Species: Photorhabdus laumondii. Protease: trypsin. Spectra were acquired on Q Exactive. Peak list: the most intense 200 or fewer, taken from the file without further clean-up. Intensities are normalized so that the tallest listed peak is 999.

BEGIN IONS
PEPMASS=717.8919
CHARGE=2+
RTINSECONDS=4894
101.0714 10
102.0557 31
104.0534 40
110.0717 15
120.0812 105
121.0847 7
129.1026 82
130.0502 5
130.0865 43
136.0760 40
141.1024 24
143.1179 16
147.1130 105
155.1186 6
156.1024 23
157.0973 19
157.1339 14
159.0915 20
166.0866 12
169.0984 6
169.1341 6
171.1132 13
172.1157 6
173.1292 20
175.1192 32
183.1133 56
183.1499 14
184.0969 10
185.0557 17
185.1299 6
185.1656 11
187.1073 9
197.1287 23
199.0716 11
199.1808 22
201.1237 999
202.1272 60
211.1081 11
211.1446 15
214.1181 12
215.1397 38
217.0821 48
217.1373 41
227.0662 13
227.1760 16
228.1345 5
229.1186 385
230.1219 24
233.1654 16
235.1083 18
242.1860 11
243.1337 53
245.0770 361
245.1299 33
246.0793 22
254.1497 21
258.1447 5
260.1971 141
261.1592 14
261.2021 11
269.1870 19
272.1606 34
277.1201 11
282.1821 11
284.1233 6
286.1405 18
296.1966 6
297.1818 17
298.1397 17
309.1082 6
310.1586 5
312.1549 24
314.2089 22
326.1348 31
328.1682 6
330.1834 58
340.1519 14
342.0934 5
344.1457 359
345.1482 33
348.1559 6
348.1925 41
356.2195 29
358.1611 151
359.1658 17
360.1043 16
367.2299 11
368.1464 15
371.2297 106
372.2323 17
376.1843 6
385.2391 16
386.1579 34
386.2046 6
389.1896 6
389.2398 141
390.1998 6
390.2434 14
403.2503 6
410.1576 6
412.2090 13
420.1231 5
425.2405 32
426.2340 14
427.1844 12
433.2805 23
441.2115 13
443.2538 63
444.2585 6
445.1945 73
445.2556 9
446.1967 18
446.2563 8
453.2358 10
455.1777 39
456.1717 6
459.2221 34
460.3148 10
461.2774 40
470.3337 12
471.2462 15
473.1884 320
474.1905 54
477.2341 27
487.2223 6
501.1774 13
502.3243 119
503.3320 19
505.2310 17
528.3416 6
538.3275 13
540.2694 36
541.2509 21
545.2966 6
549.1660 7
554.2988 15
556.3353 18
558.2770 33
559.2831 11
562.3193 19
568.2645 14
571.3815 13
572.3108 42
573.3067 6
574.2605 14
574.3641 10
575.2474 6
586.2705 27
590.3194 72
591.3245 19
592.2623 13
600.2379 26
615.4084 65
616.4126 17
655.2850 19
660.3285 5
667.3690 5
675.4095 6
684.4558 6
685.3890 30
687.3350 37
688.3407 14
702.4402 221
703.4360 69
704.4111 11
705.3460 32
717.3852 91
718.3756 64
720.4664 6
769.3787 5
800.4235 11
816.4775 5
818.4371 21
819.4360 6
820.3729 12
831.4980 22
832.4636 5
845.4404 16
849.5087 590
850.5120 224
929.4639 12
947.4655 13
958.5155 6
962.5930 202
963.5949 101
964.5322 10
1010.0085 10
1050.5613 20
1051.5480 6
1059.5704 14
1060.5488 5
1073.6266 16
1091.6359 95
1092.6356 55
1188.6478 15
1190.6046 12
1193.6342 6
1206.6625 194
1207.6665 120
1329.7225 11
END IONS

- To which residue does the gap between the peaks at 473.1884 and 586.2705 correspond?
  With a residue mass of 113.0841, leucine or isoleucine (L/I) matches the gap of 113.0821.

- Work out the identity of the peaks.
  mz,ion
147.1130,y1
260.1971,y2
389.2398,y3
502.3243,y4
615.4084,y5
702.4402,y6
849.5087,y7
962.5930,y8
1091.6359,y9
1206.6625,y10
229.1186,b2
344.1457,b3
473.1884,b4
586.2705,b5
820.3729,b7
129.1026,y1-H2O
130.0865,y1-NH3
242.1860,y2-H2O
371.2297,y3-H2O
831.4980,y7-H2O
1073.6266,y9-H2O
1188.6478,y10-H2O
211.1081,b2-H2O
326.1348,b3-H2O
455.1777,b4-H2O
568.2645,b5-H2O
201.1237,a2
445.1945,a4
558.2770,a5
199.1808,internal LI-CO
215.1397,internal EI-CO
217.0821,internal DE-CO
227.0662,internal DE-H2O
227.1760,internal LI
233.1654,internal IF-CO
235.1083,internal FS
243.1337,internal EI
245.0770,internal DE
261.1592,internal IF
296.1966,internal SLI-H2O
314.2089,internal SLI
330.1834,internal IFS-H2O
340.1519,internal LDE-H2O
348.1925,internal IFS
356.2195,internal LIE
358.1611,internal LDE
390.1998,internal EIF
443.2538,internal SLIE
461.2774,internal IFSL
471.2462,internal LDEI
477.2341,internal EIFS
505.2310,internal DEIF
102.0557,immonium E
120.0812,immonium F
121.0847,immonium F isotope
202.1272,a2 isotope
230.1219,b2 isotope
246.0793,internal DE isotope
261.2021,y2 isotope
345.1482,b3 isotope
359.1658,internal LDE isotope
372.2323,y3-H2O isotope
390.2434,y3 isotope
444.2585,internal SLIE isotope
446.1967,a4 isotope
474.1905,b4 isotope
503.3320,y4 isotope
559.2831,a5 isotope
616.4126,y5 isotope
703.4360,y6 isotope
850.5120,y7 isotope
963.5949,y8 isotope
1092.6356,y9 isotope
1207.6665,y10 isotope

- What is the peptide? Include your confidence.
  DLDEIFSLIELK (prob. 0.99)

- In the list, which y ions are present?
  y1, y2, y3, y4, y5, y6, y7, y8, y9 and y10.

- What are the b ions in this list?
  b2, b3, b4, b5 and b7.

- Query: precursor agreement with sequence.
  The theoretical m/z is 717.8900, which gives an error of +2.7 ppm.

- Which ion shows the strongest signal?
  Assignment for m/z 201.1237: a2, i.e. the first 2 residues (DL), charge 1+, minus CO.